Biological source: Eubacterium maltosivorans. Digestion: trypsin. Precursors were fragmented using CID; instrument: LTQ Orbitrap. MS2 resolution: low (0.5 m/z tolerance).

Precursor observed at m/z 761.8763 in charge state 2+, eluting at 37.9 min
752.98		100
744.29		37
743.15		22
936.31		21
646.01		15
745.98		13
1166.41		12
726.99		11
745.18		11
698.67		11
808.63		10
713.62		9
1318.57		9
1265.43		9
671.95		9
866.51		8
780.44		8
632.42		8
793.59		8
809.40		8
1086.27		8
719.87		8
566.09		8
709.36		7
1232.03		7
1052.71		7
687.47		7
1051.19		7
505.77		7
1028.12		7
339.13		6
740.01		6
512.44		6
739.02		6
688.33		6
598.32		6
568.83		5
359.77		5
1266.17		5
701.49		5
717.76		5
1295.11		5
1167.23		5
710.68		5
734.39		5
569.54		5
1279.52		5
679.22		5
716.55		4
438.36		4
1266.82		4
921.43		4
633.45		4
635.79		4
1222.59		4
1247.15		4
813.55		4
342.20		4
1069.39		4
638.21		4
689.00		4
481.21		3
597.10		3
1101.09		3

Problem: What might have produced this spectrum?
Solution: EKVDDQEIEYVR (prob. 0.99)

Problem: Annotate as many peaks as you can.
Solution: y4 566.09 | y5 679.22 | y7 936.31 | y9 1166.41 | y10 1265.43 | b9 1086.27 | b3-H2O 339.13 | b9-NH3 1069.39 | precursor-H2O^2 752.98 | y9 M+1 1167.23

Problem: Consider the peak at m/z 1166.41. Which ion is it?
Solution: The m/z 1166.41 peak is y9, meaning the last 9 residues (DDQEIEYVR), charge 1+.

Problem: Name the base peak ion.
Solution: It is precursor-H2O^2 at m/z 752.98: the whole peptide after loss of water.